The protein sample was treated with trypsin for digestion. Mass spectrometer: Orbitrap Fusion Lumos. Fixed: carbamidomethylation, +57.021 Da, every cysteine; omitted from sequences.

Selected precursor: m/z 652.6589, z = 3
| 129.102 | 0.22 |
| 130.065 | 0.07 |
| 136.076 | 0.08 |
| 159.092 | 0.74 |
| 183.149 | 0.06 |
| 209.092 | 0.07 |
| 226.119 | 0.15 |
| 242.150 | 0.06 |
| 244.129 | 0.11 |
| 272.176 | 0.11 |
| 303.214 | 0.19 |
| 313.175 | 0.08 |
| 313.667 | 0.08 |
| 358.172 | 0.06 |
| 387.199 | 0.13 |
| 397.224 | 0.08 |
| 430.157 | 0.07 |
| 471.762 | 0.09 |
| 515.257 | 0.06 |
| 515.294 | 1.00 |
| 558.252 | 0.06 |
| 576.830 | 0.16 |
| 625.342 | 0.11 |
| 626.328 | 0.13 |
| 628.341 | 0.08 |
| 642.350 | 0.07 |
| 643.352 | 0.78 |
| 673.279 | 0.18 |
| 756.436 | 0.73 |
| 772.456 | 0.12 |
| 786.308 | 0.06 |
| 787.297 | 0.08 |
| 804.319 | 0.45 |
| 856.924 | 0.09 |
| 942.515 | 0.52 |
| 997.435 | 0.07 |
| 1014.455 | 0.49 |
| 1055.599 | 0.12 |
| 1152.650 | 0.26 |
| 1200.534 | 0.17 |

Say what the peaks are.
  515.29 y4
  643.35 y5
  159.09 imm W
  756.44 y6
  942.52 y7
  1014.46 b9
  804.32 b7
  1152.65 y9
  129.10 y1-H2O
  303.21 y2
  673.28 b6
  1200.53 b10
  576.83 y9++
  226.12 b2-H2O
  626.33 y5-NH3
  1055.60 y8
  625.34 y5-H2O
  244.13 b2
  471.76 y7++
  856.92 y14++
  397.22 int(PLW)
  313.18 y5-H2O++
  313.67 y5-NH3++
  787.30 b7-NH3
  430.16 int(NAED)
  997.44 b9-NH3
  642.35 y10++
  242.15 int(IQ)
  358.17 b3
  558.25 b5
  786.31 b7-H2O

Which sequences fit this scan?
#1 DKNAEDMPLWIQPDRK	99%

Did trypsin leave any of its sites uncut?
2 missed: after K2 and R15.

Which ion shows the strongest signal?
mz=515.294; ion=y4; description=the last 4 residues (PDRK), charge 1+

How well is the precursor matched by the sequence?
The calculated value is m/z 652.6596, and the resulting error is -1.1 ppm.

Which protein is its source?
Dipeptidase (CTM62_11175, A0A2G9IDE7), residues 275 to 290 (shared; other genes: 11).